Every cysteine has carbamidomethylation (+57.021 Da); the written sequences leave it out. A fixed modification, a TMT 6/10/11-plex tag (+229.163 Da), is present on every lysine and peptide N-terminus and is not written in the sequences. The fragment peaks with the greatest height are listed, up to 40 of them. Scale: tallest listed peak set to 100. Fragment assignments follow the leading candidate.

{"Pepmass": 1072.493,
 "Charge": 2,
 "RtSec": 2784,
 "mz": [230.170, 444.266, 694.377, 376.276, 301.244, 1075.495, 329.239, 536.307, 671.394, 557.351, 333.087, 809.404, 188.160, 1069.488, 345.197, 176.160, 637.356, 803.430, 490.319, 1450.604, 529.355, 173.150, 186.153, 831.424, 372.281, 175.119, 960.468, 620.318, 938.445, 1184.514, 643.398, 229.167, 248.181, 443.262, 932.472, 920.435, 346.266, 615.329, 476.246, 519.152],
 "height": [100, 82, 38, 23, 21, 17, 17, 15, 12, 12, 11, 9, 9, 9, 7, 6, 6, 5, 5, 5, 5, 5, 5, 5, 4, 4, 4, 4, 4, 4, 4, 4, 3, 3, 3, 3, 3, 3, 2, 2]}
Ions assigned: 230.17: cleaved tag; 301.24: a1; 329.24: b1; 376.28: y1; 444.27: b2; 519.15: int. NCED; 529.36: a3; 536.31: y2; 557.35: b3; 637.36: y3; 643.40: a4; 671.39: b4; 694.38: y4; 803.43: a5; 809.40: y5; 831.42: b5; 920.44: y6-H2O; 932.47: a6; 938.45: y6; 960.47: b6; 1069.49: y7; 1075.50: b7; 1184.51: y8; 1450.60: b10
Shortlist:
1. VDINCEDMEDGTCK | 0.99
Modifications: only the fixed ones | Elemental formula: C80[13C]8H144N20[15N]2O33S3 | Calculated monoisotopic mass: 2142.9637 Da | Bonds covered: 13 of 13 | Neutral mass: 2142.971 Da | Order taken from the database: none

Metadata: Origin (species): Mus musculus. Recorded for this sample: material: skeletal muscle. The peptides result from digestion with trypsin. The mass spectrometer used for acquisition was Q Exactive HF.